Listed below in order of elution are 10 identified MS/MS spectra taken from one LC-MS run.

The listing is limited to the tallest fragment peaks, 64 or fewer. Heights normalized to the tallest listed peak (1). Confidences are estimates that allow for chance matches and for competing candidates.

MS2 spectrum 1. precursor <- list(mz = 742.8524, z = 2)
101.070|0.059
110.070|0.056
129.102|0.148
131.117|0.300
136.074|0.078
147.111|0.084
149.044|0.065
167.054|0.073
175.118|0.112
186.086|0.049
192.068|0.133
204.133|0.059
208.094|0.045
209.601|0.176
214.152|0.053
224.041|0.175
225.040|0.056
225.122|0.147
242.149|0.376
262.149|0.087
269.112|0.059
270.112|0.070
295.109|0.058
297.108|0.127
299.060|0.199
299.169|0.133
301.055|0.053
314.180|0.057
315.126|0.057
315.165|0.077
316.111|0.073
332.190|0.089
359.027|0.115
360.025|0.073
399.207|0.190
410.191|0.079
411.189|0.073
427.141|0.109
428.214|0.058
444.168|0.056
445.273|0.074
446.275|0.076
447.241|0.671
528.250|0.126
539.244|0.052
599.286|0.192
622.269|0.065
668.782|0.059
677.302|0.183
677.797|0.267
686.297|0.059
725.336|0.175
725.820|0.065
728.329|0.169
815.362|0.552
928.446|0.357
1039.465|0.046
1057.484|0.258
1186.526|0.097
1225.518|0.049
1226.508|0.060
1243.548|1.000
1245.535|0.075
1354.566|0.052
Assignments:
ion	m/z
y11	1243.548
y7	815.362
b2	242.149
y8	928.446
y12-NH3 2+	677.797
y9	1057.484
y5	599.286
y3	399.207
y12-H2O 2+	677.302
y6	728.329
b2-NH3	225.122
b3	299.169
y4	528.250
y1	175.118
y10	1186.526
y2	262.149
int GEE	316.111
b4-NH3	411.189
y11-NH3	1226.508
Imm-Q	101.070
b4	428.214
int QGE	315.126
Imm-H	110.070
int QGEE	444.168
a2	214.152
b5-H2O	539.244
y12-NH3	1354.566
int QG	186.086
y9-H2O	1039.465
Assignment: IQGEELSEAEHSR
Est. probability: 99%
Modifications: none
Order not shown by the fragments: I1-Q2

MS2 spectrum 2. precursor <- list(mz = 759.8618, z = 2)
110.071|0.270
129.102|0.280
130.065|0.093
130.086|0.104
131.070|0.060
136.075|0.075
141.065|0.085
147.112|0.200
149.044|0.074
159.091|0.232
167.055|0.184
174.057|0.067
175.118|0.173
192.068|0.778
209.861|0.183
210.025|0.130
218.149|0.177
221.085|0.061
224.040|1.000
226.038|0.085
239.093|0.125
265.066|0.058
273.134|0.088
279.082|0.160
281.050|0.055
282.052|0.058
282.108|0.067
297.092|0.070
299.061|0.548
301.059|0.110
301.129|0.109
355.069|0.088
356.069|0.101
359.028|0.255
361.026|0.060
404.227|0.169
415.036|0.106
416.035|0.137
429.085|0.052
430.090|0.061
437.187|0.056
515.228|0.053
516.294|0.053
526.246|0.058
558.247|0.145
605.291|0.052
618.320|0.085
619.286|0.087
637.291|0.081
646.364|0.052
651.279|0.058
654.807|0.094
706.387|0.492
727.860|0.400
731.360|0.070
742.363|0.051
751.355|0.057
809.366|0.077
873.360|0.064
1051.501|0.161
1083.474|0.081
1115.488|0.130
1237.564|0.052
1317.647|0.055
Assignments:
ion	m/z
parent-CH4SO 2+	727.860
y1-H2O	129.102
Imm-H	110.071
Imm-W	159.091
y1	147.112
y2	218.149
y3	404.227
b9 2+	558.247
b9	1115.488
b2	301.129
y1-NH3	130.086
a2	273.134
b7-CH4SO	809.366
Imm-Y	136.075
b7	873.360
b10 2+	651.279
parent-NH3 2+	751.355
b7 2+	437.187
y11-CH4SO	1317.647
y5	646.364
b10-CH4SO	1237.564
Assignment: HYGRPM[Oxidation]DIEWAK
Est. probability: 90%
Modifications: oxidation on M6
Order not shown by the fragments: H1-Y2, G3-D7, I8-E9

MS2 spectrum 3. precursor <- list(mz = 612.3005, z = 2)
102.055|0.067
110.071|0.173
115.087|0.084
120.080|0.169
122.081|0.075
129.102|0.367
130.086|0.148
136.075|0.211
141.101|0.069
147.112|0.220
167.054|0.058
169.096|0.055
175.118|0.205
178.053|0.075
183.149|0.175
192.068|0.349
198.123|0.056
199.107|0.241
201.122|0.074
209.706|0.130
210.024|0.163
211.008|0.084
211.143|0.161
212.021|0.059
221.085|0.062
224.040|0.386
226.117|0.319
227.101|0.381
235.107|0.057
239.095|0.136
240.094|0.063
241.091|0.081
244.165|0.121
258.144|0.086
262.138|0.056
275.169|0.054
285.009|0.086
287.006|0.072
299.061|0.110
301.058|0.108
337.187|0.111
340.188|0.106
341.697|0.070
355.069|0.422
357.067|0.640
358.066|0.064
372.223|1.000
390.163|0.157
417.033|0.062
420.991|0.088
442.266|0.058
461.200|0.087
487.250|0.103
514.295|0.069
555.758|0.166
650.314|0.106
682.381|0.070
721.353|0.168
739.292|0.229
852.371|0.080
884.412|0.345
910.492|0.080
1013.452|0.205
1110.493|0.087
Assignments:
ion	m/z
y3	372.223
y1-H2O	129.102
y7	884.412
int PEYAYD	739.292
y1	147.112
Imm-Y	136.075
y8	1013.452
a2	183.149
y6	721.353
y9 2+	555.758
b2	211.143
int PEY	390.163
y1-NH3	130.086
b3	340.188
y5	650.314
y4	487.250
y9	1110.493
int PEYA	461.200
y2-NH3	258.144
b7	852.371
Imm-E	102.055
y2	275.169
Assignment: LPEYAYDPQK
Est. probability: 99%
Modifications: none
Order not shown by the fragments: none

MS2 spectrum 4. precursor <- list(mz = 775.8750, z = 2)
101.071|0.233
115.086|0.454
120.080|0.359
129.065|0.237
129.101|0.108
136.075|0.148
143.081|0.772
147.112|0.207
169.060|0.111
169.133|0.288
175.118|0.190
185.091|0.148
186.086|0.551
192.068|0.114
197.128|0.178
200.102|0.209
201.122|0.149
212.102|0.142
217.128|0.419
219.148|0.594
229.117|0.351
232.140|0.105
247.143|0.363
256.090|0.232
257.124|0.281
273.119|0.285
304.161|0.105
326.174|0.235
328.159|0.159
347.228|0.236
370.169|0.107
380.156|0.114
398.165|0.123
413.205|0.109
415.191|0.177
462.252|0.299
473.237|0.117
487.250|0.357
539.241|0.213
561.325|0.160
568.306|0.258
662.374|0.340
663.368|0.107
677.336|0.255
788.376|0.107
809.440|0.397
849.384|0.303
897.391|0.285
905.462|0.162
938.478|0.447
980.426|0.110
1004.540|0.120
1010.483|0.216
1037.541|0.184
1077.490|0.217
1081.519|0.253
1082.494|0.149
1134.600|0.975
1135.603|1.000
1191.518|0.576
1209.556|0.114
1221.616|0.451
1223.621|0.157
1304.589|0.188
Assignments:
ion	m/z
a2	219.148
y12	1191.518
b2	247.143
Imm-F	120.080
y8	849.384
y6	677.336
y10 2+	539.241
y1	175.118
int GGP	212.102
y9	980.426
y2	232.140
Assignment: FVIGGPMGDC[+71.0371]GLTGR
Est. probability: 90%
Likely interfering peptide: AAGQSPVEFTVDSLK [z=2] - b2 143.081, y1 147.112, b3 200.102, b4 328.159, y3 347.228, b5 415.191, y4 462.252, y5 561.325, y6 662.374, y7 809.440, y8 938.478, y9 1037.541, y10 1134.600

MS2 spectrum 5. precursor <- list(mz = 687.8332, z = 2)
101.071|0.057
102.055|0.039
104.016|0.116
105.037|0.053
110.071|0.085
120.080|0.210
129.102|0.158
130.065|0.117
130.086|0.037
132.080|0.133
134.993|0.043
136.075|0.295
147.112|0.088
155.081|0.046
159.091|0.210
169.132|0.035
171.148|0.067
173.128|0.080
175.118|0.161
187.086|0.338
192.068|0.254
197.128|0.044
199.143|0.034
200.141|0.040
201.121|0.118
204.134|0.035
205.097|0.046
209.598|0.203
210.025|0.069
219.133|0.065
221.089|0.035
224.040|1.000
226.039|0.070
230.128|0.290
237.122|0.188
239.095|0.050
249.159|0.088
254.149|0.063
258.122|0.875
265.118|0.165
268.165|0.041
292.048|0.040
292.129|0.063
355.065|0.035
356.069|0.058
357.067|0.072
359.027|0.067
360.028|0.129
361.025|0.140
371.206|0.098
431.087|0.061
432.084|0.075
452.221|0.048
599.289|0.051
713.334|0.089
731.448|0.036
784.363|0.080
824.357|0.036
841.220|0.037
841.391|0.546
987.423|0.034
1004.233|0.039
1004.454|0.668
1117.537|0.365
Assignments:
ion	m/z
b2	258.122
y8	1004.454
y7	841.391
y9	1117.537
Imm-Y	136.075
a2	230.128
Imm-W	159.091
Imm-F	120.080
y1	175.118
b3	371.206
y5	713.334
y6	784.363
int YGA	292.129
y4	599.289
y3	452.221
y7-NH3	824.357
int YG	221.089
y8-NH3	987.423
Assignment: AWLYGANFNYR
Est. probability: 99%
Modifications: none
Order not shown by the fragments: A1-W2, N9-Y10

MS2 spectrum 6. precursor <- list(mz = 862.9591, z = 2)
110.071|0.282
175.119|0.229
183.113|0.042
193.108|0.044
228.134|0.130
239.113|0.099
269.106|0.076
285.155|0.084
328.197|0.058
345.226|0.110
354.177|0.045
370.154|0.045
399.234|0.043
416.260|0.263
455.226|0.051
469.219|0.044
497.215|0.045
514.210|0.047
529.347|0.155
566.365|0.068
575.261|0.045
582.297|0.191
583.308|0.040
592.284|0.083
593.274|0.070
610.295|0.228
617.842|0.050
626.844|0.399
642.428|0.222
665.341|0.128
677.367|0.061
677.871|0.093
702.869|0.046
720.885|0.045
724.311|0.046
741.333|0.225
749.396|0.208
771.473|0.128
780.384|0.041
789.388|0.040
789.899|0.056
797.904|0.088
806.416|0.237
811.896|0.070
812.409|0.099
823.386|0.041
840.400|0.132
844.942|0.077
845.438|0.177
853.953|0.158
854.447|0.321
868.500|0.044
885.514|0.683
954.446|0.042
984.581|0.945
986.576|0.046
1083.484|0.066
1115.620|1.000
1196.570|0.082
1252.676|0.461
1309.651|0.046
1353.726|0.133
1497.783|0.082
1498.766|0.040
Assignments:
ion	m/z
y10	1115.620
y9	984.581
y8	885.514
y11	1252.676
y11 2+	626.844
parent-NH3 2+	854.447
Imm-H	110.071
y4	416.260
y15 2+	806.416
y1	175.119
b6	610.295
b7	741.333
y6	642.428
y14 2+	749.396
a6	582.297
parent-H2O 2+	853.953
y5	529.347
y12	1353.726
b8	840.400
b2	228.134
y7	771.473
y3	345.226
a8	812.409
int TH	239.113
y12 2+ isotope	677.871
y15-NH3 2+	797.904
b3	285.155
b6-H2O	592.284
y14	1497.783
b11	1196.570
int HM	269.106
b10	1083.484
y12 2+	677.367
y3-NH3	328.197
b5-H2O	455.226
y11-H2O 2+	617.842
b7-NH3	724.311
b12	1309.651
int THM	370.154
b4-H2O	354.177
y13 2+	720.885
int THMV	469.219
y4-NH3	399.234
b9	954.446
Assignment: LNGSTHMVNELIAGLR
Est. probability: 99%
Modifications: none
Order not shown by the fragments: G14-L15

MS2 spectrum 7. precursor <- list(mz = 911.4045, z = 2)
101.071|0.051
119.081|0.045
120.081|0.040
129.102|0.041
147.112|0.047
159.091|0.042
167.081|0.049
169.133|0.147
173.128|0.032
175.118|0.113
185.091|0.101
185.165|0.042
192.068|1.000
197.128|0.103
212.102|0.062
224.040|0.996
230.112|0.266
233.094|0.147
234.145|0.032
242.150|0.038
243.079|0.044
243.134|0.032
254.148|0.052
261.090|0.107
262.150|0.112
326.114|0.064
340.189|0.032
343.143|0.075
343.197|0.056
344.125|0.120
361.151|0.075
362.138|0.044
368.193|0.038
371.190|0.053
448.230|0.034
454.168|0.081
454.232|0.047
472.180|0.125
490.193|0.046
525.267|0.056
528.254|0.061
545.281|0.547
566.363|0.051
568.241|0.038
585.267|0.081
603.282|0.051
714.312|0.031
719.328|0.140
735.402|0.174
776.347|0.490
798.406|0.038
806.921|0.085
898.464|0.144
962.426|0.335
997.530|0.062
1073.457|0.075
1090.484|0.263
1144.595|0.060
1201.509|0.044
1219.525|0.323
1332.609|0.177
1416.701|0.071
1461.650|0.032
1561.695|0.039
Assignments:
ion	m/z
y4	545.281
y6	776.347
y7	962.426
y9	1219.525
int TQ	230.112
y8	1090.484
y10	1332.609
a2	233.094
y5	719.328
b4-H2O	472.180
b3-H2O	344.125
y1	175.118
y2	262.150
b2	261.090
b5-H2O	585.267
y8-NH3	1073.457
int MTQ	361.151
int MTQ-H2O	343.143
int TQ-H2O	212.102
y4-NH3	528.254
int TQL	343.197
int QLE	371.190
Imm-Q	101.071
b5	603.282
b4	490.193
b2-H2O	243.079
y9-H2O	1201.509
b3	362.138
Imm-W	159.091
int QL	242.150
y3	448.230
int LE	243.134
b6-H2O	714.312
Assignment: EMTQLEQWGC[+71.0371]PWSR
Est. probability: 90%

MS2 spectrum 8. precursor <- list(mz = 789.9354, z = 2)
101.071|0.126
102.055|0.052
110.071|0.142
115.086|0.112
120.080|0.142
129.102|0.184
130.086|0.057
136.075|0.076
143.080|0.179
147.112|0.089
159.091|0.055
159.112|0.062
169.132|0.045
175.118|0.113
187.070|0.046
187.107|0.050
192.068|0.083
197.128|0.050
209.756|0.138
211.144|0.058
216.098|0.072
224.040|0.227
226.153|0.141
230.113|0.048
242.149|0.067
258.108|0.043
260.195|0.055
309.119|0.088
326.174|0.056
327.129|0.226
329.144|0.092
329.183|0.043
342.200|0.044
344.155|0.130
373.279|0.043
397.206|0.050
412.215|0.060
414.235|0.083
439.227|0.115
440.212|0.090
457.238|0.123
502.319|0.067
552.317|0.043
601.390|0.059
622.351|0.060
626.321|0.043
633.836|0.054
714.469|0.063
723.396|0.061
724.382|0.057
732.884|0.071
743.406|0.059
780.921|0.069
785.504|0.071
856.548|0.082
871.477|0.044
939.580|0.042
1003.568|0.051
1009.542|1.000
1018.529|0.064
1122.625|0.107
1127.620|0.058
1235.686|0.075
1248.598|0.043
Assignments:
ion	m/z
y8	1009.542
b3-NH3	327.129
Imm-F	120.080
b3	344.155
a1	101.071
b4	457.238
b4-H2O	439.227
y1	175.118
y9	1122.625
b4-NH3	440.212
Imm-Y	136.075
b2	216.098
parent-H2O 2+	780.921
int SQL	329.183
Assignment: QSQLIPQFSYVIR
Est. probability: 90%
Modifications: none
Order not shown by the fragments: Q1-S2, P6-I12

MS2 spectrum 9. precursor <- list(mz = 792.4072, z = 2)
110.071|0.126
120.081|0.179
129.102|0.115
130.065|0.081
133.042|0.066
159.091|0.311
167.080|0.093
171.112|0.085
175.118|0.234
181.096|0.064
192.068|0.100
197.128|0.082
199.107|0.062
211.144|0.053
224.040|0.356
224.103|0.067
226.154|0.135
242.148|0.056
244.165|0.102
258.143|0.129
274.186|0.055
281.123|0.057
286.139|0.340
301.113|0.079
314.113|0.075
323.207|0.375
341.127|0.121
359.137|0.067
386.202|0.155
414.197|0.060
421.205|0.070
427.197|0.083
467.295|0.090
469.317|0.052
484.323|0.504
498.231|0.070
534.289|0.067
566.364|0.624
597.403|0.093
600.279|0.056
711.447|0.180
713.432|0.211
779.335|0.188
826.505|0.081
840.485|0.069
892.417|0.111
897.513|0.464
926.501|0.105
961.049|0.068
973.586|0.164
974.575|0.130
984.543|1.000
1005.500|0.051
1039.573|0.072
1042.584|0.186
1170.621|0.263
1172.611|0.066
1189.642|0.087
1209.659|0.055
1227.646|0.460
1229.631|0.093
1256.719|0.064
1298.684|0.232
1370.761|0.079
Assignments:
ion	m/z
y9	984.543
y4	484.323
y8	897.513
y11	1227.646
b3	286.139
Imm-W	159.091
y10	1170.621
y1	175.118
y12	1298.684
y6	711.447
a5	386.202
a3	258.143
y5	597.403
y4-NH3	467.295
int GI	171.112
int GEN	301.113
y7	840.485
b5	414.197
int GIA	242.148
b6	600.279
y2	274.186
int LP	211.144
Assignment: DGIAGWSGENLPLVR
Est. probability: 90%
Modifications: none
Order not shown by the fragments: D1-I3, P12-L13

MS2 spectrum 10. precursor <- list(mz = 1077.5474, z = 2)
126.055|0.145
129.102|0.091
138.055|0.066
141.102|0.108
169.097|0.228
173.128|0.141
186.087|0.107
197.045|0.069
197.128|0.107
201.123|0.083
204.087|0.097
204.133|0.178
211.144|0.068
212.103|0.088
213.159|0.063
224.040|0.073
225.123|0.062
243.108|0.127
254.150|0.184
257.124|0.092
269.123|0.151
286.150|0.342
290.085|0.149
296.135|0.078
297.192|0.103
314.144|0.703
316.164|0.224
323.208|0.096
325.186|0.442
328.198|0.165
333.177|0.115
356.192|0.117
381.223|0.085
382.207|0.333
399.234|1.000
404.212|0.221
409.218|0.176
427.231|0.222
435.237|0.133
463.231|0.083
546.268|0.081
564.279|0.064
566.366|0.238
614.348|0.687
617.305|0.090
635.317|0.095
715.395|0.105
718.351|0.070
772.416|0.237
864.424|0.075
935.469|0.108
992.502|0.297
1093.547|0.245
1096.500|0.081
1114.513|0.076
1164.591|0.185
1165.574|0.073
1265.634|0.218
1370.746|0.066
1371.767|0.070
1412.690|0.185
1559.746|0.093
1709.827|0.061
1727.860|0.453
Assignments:
ion	m/z
a6	399.234
b5	314.144
y6	614.348
y17	1727.860
a5	286.150
y10	992.502
y11	1093.547
y8	772.416
int PA	169.097
int PAF	316.164
b6	427.231
y4	404.212
y13	1265.634
y12	1164.591
y14	1412.690
y2	204.133
b6-H2O	409.218
int GGAG	243.108
y3	333.177
int PA-CO	141.102
y9	935.469
b3	186.087
y7	715.395
int PAFFTA	635.317
y15	1559.746
b4	257.124
y1-H2O	129.102
int PAFF	463.231
b5-H2O	296.135
y17 2+	864.424
int IP	211.144
int PAFFT	564.279
y17-H2O	1709.827
Assignment: AGGAGIPAFFTATGYGTPIAEGK
Est. probability: 99%
Modifications: none
Order not shown by the fragments: A1-G3, P7-A8, P18-I19, G22-K23

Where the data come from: The enzyme used for digestion was trypsin. Instrument | Q Exactive HF.